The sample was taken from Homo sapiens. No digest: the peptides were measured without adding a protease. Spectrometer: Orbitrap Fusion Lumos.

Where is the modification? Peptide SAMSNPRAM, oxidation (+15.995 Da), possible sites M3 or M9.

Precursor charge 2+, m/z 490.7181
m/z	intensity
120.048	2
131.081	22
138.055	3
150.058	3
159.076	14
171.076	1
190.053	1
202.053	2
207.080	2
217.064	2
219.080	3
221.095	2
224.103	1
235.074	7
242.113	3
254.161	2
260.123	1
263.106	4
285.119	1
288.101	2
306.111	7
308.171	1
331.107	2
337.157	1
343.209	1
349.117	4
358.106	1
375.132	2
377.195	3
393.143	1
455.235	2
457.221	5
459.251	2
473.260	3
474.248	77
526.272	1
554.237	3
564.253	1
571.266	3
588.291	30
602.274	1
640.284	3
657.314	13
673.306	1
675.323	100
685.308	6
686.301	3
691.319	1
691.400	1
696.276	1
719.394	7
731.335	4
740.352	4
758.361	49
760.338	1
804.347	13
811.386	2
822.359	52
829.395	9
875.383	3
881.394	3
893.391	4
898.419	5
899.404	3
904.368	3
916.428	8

The modification is on M3: SAM(+15.99)SNPRAM. The observation of y4 at 474.248, y5 at 588.291 and y6 at 675.323 is consistent with M3 and inconsistent with M9.

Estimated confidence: high
What each peak is: a2 = 131.081; y1 = 150.058; b2 = 159.076; int(M(+15.99)S-CO) = 207.080; int(M(+15.99)S-H2O) = 217.064; int(AM(+15.99)) = 219.080; y2 = 221.095; int(M(+15.99)S) = 235.074; b3-CH4SO = 242.113; int(PR) = 254.161; b3-H2O = 288.101; b3 = 306.111; int(M(+15.99)SN-H2O) = 331.107; int(M(+15.99)SN) = 349.117; b4-H2O = 375.132; y3 = 377.195; b4 = 393.143; int(SNPR) = 455.235; y4-NH3 = 457.221; y4 = 474.248; y5-NH3 = 571.266; y5 = 588.291; y6-H2O = 657.314; y6 = 675.323; y7-CH4SO = 758.361; b7 = 760.338; y7-H2O = 804.347; y7 = 822.359; y8-CH4SO = 829.395; y8-H2O = 875.383; y8 = 893.391